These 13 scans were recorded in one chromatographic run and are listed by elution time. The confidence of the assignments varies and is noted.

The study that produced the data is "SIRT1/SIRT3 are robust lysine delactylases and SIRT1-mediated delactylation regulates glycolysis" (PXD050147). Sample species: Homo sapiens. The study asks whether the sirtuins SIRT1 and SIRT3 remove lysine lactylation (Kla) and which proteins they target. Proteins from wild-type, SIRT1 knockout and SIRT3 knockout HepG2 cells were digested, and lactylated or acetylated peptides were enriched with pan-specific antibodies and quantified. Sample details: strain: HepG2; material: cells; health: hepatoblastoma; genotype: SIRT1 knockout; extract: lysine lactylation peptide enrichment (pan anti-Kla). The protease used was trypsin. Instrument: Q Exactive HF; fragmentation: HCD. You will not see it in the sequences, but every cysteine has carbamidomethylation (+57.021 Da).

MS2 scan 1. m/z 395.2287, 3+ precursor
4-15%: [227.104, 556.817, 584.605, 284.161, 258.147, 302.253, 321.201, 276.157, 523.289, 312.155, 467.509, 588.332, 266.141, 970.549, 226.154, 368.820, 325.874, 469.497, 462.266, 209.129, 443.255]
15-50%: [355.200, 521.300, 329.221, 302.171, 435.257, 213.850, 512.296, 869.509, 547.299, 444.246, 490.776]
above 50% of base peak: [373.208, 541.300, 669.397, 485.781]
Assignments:
m/z 276.157: y2
m/z 373.208: y3
m/z 444.246: y4
m/z 541.300: y5
m/z 669.397: y6
m/z 869.509: y7
m/z 435.257: y7++
m/z 970.549: y8
m/z 485.781: y8++
m/z 521.300: y9++
m/z 556.817: y10++
m/z 258.147: b5++
m/z 355.200: y3-H2O
m/z 523.289: y5-H2O
m/z 512.296: y9-H2O++
m/z 226.154: int. KP
m/z 227.104: int. PE
m/z 284.161: int. TK[+72.0211]-H2O
m/z 302.171: int. TK[+72.0211]
m/z 329.221: int. K[+72.0211]K
Putative peptide: AAATK[+72.0211]KPAPEK
Chance of being right: 0.55
Alternative assignments: AAATKK[+72.0211]PAPEK (0.20)

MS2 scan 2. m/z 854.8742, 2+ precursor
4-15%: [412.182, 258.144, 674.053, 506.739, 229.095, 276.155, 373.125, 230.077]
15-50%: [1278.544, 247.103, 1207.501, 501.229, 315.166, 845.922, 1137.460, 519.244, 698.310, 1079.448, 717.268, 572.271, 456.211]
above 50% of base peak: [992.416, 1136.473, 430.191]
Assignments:
m/z 276.155: y2
m/z 519.244: y4
m/z 992.416: y9
m/z 1079.448: y10
m/z 1136.473: y11
m/z 1207.501: y12
m/z 1278.544: y13
m/z 230.077: b3
m/z 430.191: b4
m/z 501.229: b5
m/z 572.271: b6
m/z 258.144: y2-H2O
m/z 412.182: b4-H2O
m/z 698.310: b8-H2O
m/z 315.166: int. GGK[+72.0211]
Putative peptide: DGGK[+72.0211]AAGSPSSSDQDEK selected as M+1
Chance of being right: 0.90
Alternative assignments: none close

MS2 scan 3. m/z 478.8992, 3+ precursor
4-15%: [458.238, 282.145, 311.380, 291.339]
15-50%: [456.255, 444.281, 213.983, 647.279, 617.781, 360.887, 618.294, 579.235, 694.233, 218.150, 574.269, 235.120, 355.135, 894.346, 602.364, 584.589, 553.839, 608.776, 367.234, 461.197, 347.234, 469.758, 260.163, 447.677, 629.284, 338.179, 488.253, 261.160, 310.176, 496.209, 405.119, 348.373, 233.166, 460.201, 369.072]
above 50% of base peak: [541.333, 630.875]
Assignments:
m/z 347.234: y3
m/z 444.281: y4
m/z 541.333: y5
m/z 488.253: y8++
m/z 574.269: y10++
m/z 617.781: y11++
m/z 460.201: b4
m/z 894.346: b7
m/z 447.677: b7++
m/z 496.209: b8++
m/z 608.776: y11-H2O++
m/z 579.235: b10-H2O++
m/z 260.163: a2
m/z 282.145: int. PPS
Putative peptide: K[+72.0211]SGDHCHPPSIK
Chance of being right: 0.75
Alternative assignments: none close

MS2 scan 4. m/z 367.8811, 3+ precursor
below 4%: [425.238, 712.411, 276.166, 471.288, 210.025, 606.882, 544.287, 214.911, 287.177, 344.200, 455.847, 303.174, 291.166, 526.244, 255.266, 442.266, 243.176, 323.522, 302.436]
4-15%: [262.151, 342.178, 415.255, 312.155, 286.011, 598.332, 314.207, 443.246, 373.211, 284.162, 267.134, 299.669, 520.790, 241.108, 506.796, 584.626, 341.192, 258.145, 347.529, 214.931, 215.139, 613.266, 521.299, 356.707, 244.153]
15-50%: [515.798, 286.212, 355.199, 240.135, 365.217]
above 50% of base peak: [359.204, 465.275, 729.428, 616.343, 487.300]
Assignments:
m/z 262.151: y2
m/z 359.204: y3
m/z 487.300: y4
m/z 244.153: y4++
m/z 616.343: y5
m/z 729.428: y6
m/z 365.217: y6++
m/z 465.275: y7++
m/z 515.798: y8++
m/z 344.200: y8+++
m/z 373.211: b3
m/z 341.192: y3-H2O
m/z 342.178: y3-NH3
m/z 598.332: y5-H2O
m/z 299.669: y5-H2O++
m/z 356.707: y6-NH3++
m/z 506.796: y8-H2O++
m/z 355.199: b3-H2O
m/z 240.135: int. EK-H2O
m/z 258.145: int. EK
m/z 286.212: int. K[+72.0211]L-CO
m/z 314.207: int. K[+72.0211]L
m/z 415.255: int. TK[+72.0211]L
Putative peptide: ATK[+72.0211]LEKPSR
Chance of being right: 0.75
Alternative assignments: none close

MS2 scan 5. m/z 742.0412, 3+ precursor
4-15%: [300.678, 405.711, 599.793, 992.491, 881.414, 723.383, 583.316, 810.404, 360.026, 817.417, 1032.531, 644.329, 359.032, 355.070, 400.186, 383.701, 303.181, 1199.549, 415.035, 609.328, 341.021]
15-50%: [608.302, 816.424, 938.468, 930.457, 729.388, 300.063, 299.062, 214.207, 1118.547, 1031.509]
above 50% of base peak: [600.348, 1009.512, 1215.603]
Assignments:
m/z 303.181: y2
m/z 600.348: y4
m/z 300.678: y4++
m/z 729.388: y5
m/z 816.424: y6
m/z 930.457: y7
m/z 1031.509: y8
m/z 1118.547: y9
m/z 1215.603: y10
m/z 608.302: y10++
m/z 609.328: b6
m/z 723.383: b7
m/z 810.404: b8
m/z 405.711: b8++
m/z 938.468: b9
m/z 1009.512: b10
m/z 583.316: y4-NH3
m/z 599.793: y10-NH3++
m/z 992.491: b10-NH3
m/z 400.186: int. PSTN
Putative peptide: KPPTANNSQAPSTNSEPK[+72.0211]QR
Chance of being right: 0.90
Alternative assignments: none close

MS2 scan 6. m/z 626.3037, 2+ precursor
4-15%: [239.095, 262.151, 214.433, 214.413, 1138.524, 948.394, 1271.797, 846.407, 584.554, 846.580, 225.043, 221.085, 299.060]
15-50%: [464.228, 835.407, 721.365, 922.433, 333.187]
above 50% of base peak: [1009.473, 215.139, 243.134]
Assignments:
m/z 262.151: y2
m/z 333.187: y3
m/z 464.228: y4
m/z 721.365: y6
m/z 835.407: y7
m/z 922.433: y8
m/z 1009.473: y9
m/z 1138.524: y10
m/z 243.134: b2
m/z 215.139: a2
Putative peptide: LESSNGK[+72.0211]MASR
Chance of being right: 0.90
Alternative assignments: none close

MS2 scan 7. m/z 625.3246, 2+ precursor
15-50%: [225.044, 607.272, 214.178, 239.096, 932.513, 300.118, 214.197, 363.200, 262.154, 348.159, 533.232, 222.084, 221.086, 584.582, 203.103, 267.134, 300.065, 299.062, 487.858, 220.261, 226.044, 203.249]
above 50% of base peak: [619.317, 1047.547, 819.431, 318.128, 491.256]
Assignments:
m/z 363.200: y3
m/z 491.256: y4
m/z 619.317: y5
m/z 819.431: y6
m/z 932.513: y7
m/z 1047.547: y8
m/z 203.103: b2
m/z 318.128: b3
m/z 300.118: b3-H2O
Putative peptide: TTDLK[+72.0211]QQSTR
Chance of being right: 0.90
Alternative assignments: none close

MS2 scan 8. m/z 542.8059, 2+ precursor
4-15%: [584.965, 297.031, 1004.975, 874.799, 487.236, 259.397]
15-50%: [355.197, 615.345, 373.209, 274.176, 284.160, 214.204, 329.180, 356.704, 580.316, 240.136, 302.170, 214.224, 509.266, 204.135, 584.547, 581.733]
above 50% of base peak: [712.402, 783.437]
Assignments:
m/z 204.135: y2
m/z 615.345: y7
m/z 712.402: y8
m/z 356.704: y8++
m/z 783.437: y9
m/z 302.170: b2
m/z 373.209: b3
m/z 284.160: b5++
m/z 355.197: b3-H2O
m/z 274.176: a2
Putative peptide: K[+72.0211]TAPPGSAVGK
Chance of being right: 0.90
Alternative assignments: none close

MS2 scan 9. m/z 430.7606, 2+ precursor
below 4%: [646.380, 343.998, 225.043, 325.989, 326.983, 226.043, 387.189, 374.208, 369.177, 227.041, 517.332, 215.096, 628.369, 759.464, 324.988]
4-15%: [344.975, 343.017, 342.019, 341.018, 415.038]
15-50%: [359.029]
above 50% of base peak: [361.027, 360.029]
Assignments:
m/z 517.332: y4
m/z 646.380: y5
m/z 759.464: y6
m/z 628.369: y5-H2O
Putative peptide: TIEGLK[+72.0211]K
Chance of being right: 0.30
Alternative assignments: TIEGLKK[+72.0211] (0.10)

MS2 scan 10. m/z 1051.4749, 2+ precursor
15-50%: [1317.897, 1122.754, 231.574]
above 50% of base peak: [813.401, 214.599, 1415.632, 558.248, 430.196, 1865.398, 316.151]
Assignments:
m/z 813.401: y7
m/z 1415.632: y13
m/z 316.151: b2
m/z 430.196: b3
m/z 558.248: b4
Putative peptide: K[+72.0211]DNQESSDAELSSSEYIK
Chance of being right: 0.40
Alternative assignments: none close

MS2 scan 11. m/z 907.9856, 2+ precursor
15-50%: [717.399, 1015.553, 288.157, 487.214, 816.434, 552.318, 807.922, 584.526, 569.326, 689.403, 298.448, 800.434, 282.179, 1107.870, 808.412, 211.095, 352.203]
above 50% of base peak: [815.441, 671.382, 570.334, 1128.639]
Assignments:
m/z 671.382: y6
m/z 815.441: y8
m/z 1015.553: y9
m/z 1128.639: y10
m/z 807.922: y15++
m/z 487.214: int. PSSSQ
Putative peptide: SLPSSSQLK[+72.0211]GSPQAISR
Chance of being right: 0.40
Alternative assignments: none close

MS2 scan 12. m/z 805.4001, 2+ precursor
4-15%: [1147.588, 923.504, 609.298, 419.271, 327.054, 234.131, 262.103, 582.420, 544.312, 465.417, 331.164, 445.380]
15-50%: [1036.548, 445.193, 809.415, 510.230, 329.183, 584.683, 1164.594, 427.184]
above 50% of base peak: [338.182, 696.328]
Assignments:
m/z 338.182: y2
m/z 510.230: y4
m/z 609.298: y5
m/z 696.328: y6
m/z 809.415: y7
m/z 1036.548: y9
m/z 1164.594: y10
m/z 445.193: b3
m/z 427.184: b3-H2O
m/z 329.183: int. K[+72.0211]Q
Putative peptide: DEK[+72.0211]QNLLSVGDYR selected as M+1
Chance of being right: 0.90
Alternative assignments: none close

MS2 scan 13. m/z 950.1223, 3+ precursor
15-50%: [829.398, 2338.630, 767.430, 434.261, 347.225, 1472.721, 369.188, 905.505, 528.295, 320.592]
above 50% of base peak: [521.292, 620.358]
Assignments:
m/z 347.225: y2
m/z 434.261: y3
m/z 521.292: y4
m/z 620.358: y5
m/z 767.430: y6
Putative peptide: EVLNDTWVSFPSWSEDSTFVSSK[+72.0211]K selected as M+1
Chance of being right: 0.35
Alternative assignments: EVLNDTWVSFPSWSEDSTFVSSKK[+72.0211] selected as M+1 (0.05)